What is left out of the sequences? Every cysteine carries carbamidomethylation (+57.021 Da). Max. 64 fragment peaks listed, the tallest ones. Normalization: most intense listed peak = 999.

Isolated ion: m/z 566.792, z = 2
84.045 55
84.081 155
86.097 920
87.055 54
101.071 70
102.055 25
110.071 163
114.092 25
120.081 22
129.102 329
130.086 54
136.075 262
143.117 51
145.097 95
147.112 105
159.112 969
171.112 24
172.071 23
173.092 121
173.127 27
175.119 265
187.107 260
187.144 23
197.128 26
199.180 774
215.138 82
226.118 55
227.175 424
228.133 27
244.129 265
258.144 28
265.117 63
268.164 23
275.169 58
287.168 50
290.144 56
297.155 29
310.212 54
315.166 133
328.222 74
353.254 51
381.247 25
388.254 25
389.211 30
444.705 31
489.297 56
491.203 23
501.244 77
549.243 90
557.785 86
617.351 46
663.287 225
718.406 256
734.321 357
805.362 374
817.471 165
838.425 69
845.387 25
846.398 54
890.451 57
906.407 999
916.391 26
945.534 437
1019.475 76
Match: ILTAANCVDR
Confidence: 99%
Modified residues: only the fixed ones | Monoisotopic mass: 1131.5706 Da | Explained intensity: 56% | Bonds covered: 8 of 9 | Organism: Nasonia vitripennis | Neutral mass: 1131.569 Da
Assigned peaks:
imm(L/I) 86.097
imm(N) 87.055
int. TA-CO 145.097
int. TA 173.092
y1 175.119
int. LT-CO 187.144
int. LT-H2O 197.128
a2 199.180
int. LT 215.138
int. TAA-H2O 226.118
b2 227.175
int. TAA 244.129
y2 290.144
b3-H2O 310.212
b3 328.222
b4-H2O 381.247
y3 389.211
y8-H2O^2 444.705
y9-H2O^2 501.244
y4 549.243
p-H2O^2 557.785
y5 663.287
y6 734.321
y7 805.362
y8 906.407

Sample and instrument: The sample was prepared from Nasonia vitripennis. Cleavage enzyme: trypsin. Data were collected on Q Exactive HF.